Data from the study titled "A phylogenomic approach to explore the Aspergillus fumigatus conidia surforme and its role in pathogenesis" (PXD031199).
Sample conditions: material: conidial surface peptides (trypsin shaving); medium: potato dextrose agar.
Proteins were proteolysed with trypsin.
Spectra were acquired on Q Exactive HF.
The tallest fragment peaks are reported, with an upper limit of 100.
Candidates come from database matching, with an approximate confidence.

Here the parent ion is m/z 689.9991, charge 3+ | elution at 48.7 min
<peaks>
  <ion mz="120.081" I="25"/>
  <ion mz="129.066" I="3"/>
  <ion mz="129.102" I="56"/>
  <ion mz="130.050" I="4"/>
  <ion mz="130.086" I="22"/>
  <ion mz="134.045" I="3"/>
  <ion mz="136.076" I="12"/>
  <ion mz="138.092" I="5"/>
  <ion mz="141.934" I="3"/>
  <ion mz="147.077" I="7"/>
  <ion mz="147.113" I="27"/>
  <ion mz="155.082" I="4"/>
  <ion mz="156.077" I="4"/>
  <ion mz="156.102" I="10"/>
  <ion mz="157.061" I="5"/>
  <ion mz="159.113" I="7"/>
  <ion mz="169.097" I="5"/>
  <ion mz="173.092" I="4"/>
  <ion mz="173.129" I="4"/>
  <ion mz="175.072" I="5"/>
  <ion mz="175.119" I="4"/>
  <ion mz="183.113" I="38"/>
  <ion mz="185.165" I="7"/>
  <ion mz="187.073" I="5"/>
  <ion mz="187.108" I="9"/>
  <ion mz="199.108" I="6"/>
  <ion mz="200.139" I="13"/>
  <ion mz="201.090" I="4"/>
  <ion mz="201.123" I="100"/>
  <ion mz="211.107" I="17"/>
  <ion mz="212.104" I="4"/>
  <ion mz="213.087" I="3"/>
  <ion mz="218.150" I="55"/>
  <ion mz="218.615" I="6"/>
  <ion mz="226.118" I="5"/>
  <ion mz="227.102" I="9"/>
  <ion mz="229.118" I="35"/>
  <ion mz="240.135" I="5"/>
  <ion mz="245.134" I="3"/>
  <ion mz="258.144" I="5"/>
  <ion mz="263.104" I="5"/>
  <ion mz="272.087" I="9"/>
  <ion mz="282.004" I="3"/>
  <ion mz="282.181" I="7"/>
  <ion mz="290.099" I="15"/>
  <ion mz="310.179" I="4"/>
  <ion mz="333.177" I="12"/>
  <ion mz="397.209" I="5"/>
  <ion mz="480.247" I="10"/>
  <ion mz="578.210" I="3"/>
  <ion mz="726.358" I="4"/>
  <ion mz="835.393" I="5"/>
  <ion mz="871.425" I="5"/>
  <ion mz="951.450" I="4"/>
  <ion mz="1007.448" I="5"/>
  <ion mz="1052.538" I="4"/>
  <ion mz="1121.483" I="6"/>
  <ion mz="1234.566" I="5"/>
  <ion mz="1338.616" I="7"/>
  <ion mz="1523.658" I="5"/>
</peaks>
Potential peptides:
- EVVSSDLNGDERSSIFDAK | highly likely
Modifications: none | Elemental formula: C86H138N24O35 | Termini: one end was not made by the enzyme | Residues the ladder does not order: E1-V2, V3-D6, L7-D10, E11-I15
Annotation:
imm. F: 120.081
y1-H2O: 129.102
y1-NH3: 130.086
SS-CO internal: 147.077
y1: 147.113
SS-H2O internal: 157.061
VS-CO internal: 159.113
VS-H2O internal: 169.097
SS internal: 175.072
DA internal: 187.073
VS internal: 187.108
y2-H2O: 200.139
a2: 201.123
b2-H2O: 211.107
y2: 218.150
b2: 229.118
FD internal: 263.104
SSD-H2O internal: 272.087
SSD internal: 290.099
b3-H2O: 310.179
y3: 333.177
b4-H2O: 397.209
y4: 480.247
y13++: 726.358
y9: 1052.538